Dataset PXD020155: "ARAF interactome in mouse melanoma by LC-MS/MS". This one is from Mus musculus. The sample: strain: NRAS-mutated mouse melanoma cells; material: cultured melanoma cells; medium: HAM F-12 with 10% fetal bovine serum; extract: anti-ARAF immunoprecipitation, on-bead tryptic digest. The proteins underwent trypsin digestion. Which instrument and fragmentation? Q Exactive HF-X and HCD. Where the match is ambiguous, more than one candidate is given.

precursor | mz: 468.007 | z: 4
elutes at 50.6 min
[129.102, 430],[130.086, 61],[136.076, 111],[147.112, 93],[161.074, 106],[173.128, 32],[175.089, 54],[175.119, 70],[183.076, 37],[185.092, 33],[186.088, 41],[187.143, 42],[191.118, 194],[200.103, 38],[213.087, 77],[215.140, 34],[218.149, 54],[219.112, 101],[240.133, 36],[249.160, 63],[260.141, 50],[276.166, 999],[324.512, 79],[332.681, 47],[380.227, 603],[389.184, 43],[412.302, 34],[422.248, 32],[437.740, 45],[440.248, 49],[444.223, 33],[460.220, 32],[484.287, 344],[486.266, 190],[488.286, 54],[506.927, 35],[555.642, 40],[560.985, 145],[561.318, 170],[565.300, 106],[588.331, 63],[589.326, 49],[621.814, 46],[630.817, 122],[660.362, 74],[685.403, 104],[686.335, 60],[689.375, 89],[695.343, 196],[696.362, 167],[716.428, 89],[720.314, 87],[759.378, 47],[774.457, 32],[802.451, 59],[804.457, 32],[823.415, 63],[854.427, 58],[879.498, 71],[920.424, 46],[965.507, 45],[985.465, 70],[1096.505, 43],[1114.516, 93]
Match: GMFRTVGQLYKEQLAK
Estimated probability: 0.90
Also possible: nothing close
Intensity explained: 22%
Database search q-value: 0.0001
Protein's organism: Mus musculus
Observed mass: 1867.999 Da
Order not fixed by the main ion series: G1-M2, F3-V6, G7-L9, E12-L14
Explained peaks:
ion	m/z
y1	147.112
y2	218.149
y5	588.331
y6	716.428
y7	879.498
y7^2	440.248
y10^2	589.326
y14^3	560.985
y1-H2O	129.102
y1-NH3	130.086
a2	161.074
Imm-Y	136.076
y14^3 13C	561.318